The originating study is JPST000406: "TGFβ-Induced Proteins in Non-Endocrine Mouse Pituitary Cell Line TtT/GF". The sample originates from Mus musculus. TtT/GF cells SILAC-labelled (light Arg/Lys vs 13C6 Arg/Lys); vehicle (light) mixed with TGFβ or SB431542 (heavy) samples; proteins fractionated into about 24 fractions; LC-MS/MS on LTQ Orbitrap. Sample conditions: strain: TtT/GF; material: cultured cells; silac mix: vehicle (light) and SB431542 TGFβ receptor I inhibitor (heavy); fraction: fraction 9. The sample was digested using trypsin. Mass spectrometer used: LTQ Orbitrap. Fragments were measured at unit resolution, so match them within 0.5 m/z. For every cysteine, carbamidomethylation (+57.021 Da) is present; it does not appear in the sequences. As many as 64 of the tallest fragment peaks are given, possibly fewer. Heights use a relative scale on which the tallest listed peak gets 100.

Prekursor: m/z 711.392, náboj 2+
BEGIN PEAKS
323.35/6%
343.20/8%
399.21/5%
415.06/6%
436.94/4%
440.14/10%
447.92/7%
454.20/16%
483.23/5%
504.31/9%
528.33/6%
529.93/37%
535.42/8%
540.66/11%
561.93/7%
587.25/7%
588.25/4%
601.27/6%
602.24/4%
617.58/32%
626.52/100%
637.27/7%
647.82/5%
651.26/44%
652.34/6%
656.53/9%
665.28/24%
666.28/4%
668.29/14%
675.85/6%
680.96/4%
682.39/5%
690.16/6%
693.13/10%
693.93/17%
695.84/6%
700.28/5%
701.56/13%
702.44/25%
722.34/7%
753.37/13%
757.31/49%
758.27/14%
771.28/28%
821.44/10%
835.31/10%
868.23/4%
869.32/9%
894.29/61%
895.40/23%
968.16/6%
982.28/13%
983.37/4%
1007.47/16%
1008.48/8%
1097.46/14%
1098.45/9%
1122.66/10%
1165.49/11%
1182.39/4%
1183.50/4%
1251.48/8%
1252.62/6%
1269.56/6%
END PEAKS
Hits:
#1 AVEDIHGLFSLSK[+6.0201]	99%
Modified residues: a heavy SILAC label on K13 | Molecular formula: C58[13C]6H102N16O20 | Monoisotopic mass: 1420.7658 Da | Share of listed intensity explained: 54% | Cleavages seen: 11 of 12 | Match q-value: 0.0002 | Taxon: Mus musculus | Order not shown by the fragments: S10-L11
Identified fragments: 440.14 [y4], 587.25 [y5], 700.28 [y6], 757.31 [y7], 894.29 [y8], 447.92 [y8^2], 1007.47 [y9], 504.31 [y9^2], 1122.66 [y10], 561.93 [y10^2], 626.52 [y11^2], 675.85 [y12^2], 415.06 [b4], 528.33 [b5], 665.28 [b6], 722.34 [b7], 835.31 [b8], 982.28 [b9], 1182.39 [b11], 1269.56 [b12], 682.39 [y6-H2O], 637.27 [a6], 1251.48 [y11 or b12-H2O], 702.44 [prec-H2O^2], 666.28 [b6 M+1], 758.27 [y7 M+1], 895.40 [y8 M+1], 983.37 [b9 M+1], 1008.48 [y9 M+1]